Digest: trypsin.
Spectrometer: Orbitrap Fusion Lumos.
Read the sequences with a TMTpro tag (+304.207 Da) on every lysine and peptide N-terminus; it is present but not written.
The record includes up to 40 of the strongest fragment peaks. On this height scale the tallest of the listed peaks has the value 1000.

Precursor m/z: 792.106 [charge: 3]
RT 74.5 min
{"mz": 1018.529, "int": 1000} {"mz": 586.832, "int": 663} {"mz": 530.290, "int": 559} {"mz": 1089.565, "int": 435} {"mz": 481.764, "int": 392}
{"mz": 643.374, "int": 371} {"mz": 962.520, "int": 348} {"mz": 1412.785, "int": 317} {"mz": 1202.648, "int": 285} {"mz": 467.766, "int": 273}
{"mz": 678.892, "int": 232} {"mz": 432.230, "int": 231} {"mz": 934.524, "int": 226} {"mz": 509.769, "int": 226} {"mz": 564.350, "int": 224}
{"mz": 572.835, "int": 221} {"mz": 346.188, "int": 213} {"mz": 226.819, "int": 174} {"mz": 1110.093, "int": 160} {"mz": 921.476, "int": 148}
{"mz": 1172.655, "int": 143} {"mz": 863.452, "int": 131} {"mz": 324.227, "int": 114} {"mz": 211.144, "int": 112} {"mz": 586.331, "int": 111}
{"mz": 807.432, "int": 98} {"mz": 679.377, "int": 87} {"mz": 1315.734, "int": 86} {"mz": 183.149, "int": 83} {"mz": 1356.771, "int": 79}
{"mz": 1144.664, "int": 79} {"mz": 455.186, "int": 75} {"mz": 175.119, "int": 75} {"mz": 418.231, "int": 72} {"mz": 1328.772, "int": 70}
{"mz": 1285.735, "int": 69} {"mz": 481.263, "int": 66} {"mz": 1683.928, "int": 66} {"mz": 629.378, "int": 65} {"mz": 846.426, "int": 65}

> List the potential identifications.
#1 RDDTAVPLLAPNQDIYLR (prob. 99%)

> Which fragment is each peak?
| m/z | ion |
|---|---|
| 175.119 | y1 +R |
| 564.350 | y4 +IYL |
| 679.377 | y5 +D |
| 807.432 | y6 +Q |
| 921.476 | y7 +N |
| 1018.529 | y8 +P |
| 509.769 | y8++ |
| 1089.565 | y9 +A |
| 1202.648 | y10 +L |
| 1315.734 | y11 +L |
| 1412.785 | y12 +P |
| 1683.928 | y15 +TAV |
| 346.188 | b3++ +RDD |
| 863.452 | b5 +TA |
| 432.230 | b5++ |
| 962.520 | b6 +V |
| 481.764 | b6++ |
| 530.290 | b7++ +P |
| 1172.655 | b8 +L |
| 586.832 | b8++ |
| 1285.735 | b9 +L |
| 643.374 | b9++ |
| 1356.771 | b10 +A |
| 678.892 | b10++ |
| 846.426 | b5-NH3 |
| 934.524 | a6 |
| 1144.664 | a8 |
| 183.149 | PL-CO internal |
| 211.144 | PL internal |
| 324.227 | PLL internal |
| 455.186 | PNQD internal |

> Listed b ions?
b3, b5, b6, b7, b8, b9 and b10.

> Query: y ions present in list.
y1, y4, y5, y6, y7, y8, y9, y10, y11, y12 and y15.

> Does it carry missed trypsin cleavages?
The chain stayed uncut after R1, which makes 1.